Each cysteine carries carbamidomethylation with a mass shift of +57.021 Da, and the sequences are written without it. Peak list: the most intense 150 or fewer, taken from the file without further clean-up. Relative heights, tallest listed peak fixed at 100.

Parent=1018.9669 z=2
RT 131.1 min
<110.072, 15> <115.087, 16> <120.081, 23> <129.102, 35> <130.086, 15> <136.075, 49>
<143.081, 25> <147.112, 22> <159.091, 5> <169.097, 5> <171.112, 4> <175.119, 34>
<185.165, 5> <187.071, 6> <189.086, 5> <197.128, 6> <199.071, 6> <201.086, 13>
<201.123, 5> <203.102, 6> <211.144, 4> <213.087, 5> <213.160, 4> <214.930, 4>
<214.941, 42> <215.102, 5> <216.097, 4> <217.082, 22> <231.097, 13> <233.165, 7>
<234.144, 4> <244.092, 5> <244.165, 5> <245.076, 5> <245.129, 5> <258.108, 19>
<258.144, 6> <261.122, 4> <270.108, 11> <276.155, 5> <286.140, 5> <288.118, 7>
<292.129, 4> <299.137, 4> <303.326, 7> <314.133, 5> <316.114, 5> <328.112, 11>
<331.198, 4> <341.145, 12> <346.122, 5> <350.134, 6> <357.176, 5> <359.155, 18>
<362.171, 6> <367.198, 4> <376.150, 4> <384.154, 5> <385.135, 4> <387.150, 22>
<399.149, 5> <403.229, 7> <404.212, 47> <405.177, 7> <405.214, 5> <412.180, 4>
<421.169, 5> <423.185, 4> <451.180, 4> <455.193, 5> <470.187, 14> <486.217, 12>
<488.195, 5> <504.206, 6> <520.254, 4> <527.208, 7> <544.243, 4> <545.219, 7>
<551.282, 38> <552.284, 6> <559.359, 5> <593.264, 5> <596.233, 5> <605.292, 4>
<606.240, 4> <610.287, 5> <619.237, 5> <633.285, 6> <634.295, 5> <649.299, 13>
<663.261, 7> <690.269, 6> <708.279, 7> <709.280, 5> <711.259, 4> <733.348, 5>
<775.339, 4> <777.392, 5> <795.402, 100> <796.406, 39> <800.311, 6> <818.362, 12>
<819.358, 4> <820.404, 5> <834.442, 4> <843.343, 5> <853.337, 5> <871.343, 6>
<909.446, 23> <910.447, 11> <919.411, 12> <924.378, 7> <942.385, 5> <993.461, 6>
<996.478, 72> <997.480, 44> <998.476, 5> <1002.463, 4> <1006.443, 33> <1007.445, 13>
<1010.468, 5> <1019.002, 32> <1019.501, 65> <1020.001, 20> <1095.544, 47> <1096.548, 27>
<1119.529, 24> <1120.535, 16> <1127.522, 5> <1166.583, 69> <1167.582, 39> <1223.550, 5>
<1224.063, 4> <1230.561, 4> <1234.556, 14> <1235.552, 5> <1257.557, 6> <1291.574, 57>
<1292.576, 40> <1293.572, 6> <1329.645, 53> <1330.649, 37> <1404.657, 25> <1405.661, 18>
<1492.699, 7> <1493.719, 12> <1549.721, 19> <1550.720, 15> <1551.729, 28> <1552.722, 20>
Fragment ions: 147.112 (y1), 276.155 (y2), 404.212 (y4), 551.282 (y5), 795.402 (y7), 909.446 (y8), 996.478 (y9), 1095.544 (y10), 1166.583 (y11), 1329.645 (y12), 1492.699 (y13), 1549.721 (y14), 143.081 (b2), 258.108 (b3), 359.155 (b4), 488.195 (b5), 545.219 (b6), 708.279 (b7), 871.343 (b8), 942.385 (b9), 129.102 (y1-H2O), 130.086 (y1-NH3), 258.144 (y2-H2O), 777.392 (y7-H2O), 341.145 (b4-H2O), 470.187 (b5-H2O), 527.208 (b6-H2O), 690.269 (b7-H2O), 853.337 (b8-H2O), 924.378 (b9-H2O), 115.087 (a2), 171.112 (internal-AV), 187.071 (internal-AD), 189.086 (internal-DT-CO), 199.071 (internal-DT-H2O), 201.086 (internal-AE), 203.102 (internal-TE-CO), 213.087 (internal-TE-H2O), 217.082 (internal-DT), 231.097 (internal-TE), 245.129 (internal-PF), 270.108 (internal-ADT-H2O), 288.118 (internal-ADT), 299.137 (internal-SNP), 328.112 (internal-DTE-H2O), 346.122 (internal-DTE), 350.134 (internal-EGY), 384.154 (internal-GYY), 405.177 (internal-FGAE), 451.180 (internal-TEGY), 455.193 (internal-GYYA), 520.254 (internal-PFFGA), 649.299 (internal-PFFGAE), 120.081 (imm F), 136.075 (imm Y), 405.214 (y4 M+1), 552.284 (y5 M+1), 709.280 (b7 M+1), 796.406 (y7 M+1), 910.447 (y8 M+1), 997.480 (y9 M+1), 998.476 (y9 M+2), 1096.548 (y10 M+1), 1167.582 (y11 M+1), 1330.649 (y12 M+1), 1550.720 (y14 M+1)
Best candidate: AADTEGYYAVSNPFFGAEK
Estimated confidence: confident, 99%
Elemental formula: C93H129N21O31
Theoretical neutral mass: 2035.9163 Da
Precursor mass error: +1.4 ppm
Share of listed intensity explained: 58%
Cleavages seen: 15 of 18

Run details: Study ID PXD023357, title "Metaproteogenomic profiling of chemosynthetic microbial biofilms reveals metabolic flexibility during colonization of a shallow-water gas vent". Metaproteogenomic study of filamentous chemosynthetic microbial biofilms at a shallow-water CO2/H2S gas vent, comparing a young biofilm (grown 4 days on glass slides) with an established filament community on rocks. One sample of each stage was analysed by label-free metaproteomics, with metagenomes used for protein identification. Sample conditions: organism: microbial mat metagenome (Epsilon- and Gammaproteobacteria); material: filamentous microbial biofilm; setting: shallow-water marine gas vent, about 3 m depth; extract: total protein, Laemmli buffer and urea, in-gel trypsin digest; method: label-free nanoLC-MS/MS, C18, Q Exactive HF, data-dependent acquisition. The digestion used trypsin.